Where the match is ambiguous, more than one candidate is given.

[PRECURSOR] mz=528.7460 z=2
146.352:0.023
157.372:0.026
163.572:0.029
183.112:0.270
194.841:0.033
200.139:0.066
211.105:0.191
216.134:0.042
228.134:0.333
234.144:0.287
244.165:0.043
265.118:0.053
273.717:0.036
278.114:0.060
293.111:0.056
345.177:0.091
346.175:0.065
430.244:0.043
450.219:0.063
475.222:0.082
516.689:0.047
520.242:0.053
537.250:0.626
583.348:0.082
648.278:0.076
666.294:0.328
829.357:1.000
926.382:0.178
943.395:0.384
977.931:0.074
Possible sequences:
1. LNYESSESK: 0.99
Modifications: none; Molecular formula: C44H69N11O19; Error: +0.3 ppm; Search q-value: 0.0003; Observed mass: 1055.477 Da
Fragment annotation:
| m/z | ion |
|---|---|
| 234.144 | y2+ |
| 450.219 | y4+ |
| 537.250 | y5+ |
| 666.294 | y6+ |
| 829.357 | y7+ |
| 943.395 | y8+ |
| 228.134 | b2+ |
| 520.242 | b4+ |
| 216.134 | y2-H2O+ |
| 345.177 | y3-H2O+ |
| 648.278 | y6-H2O+ |
| 211.105 | b2-NH3+ |
| 200.139 | a2+ |
| 265.118 | YE-CO internal |
| 278.114 | NY internal |
| 293.111 | YE internal |

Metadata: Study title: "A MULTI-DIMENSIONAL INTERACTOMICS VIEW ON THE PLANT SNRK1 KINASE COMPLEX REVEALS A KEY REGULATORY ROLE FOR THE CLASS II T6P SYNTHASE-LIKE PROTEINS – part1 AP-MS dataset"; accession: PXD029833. The sample analysed here came from Arabidopsis thaliana. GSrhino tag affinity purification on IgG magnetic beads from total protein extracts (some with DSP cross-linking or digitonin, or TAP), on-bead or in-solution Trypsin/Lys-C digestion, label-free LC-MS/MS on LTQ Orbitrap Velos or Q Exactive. Proteolytic enzyme: trypsin.